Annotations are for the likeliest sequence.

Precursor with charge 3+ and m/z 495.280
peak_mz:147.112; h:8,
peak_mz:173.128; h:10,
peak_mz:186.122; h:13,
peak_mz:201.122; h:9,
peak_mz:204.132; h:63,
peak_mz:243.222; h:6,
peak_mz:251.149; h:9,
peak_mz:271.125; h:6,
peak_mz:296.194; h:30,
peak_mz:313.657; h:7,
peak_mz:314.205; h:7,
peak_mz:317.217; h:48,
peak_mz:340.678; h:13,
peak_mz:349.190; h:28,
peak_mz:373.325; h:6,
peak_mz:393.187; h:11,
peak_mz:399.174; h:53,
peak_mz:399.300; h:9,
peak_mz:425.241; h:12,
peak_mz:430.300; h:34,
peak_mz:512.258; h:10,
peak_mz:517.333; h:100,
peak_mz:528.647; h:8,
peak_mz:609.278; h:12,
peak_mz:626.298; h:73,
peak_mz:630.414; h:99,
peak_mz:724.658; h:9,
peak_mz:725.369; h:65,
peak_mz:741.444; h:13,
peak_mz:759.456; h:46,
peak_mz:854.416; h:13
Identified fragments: y1 147.112, int. LS-CO 173.128, y2-H2O 186.122, int. LS 201.122, y2 204.132, int. HI 251.149, int. LSL-H2O 296.194, b5++ 313.657, int. LSL 314.205, y3 317.217, b3 399.174, y4 430.300, b4 512.258, y5 517.333, b5-NH3 609.278, b5 626.298, y6 630.414, b6 725.369, y7-H2O 741.444, y7 759.456, b7 854.416
Candidate: FNHINVELSLLGK
Conf.: very high
Close rivals: none in contention
Modifications: none | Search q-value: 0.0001 | Source protein: Large ribosomal subunit protein uL6 (RPL9, P32969) | Protein positions: 38-50 | Taxon: Homo sapiens | Precursor neutral mass: 1482.818 Da | Peptide ends: one end was not made by the enzyme

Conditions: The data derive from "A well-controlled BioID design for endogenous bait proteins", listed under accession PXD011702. The sample material stems from Homo sapiens. Proteolysis was carried out with trypsin. The spectra were recorded on Q Exactive. Multiply charged fragments may be listed at their singly charged m/z, since the data were charge-deconvoluted.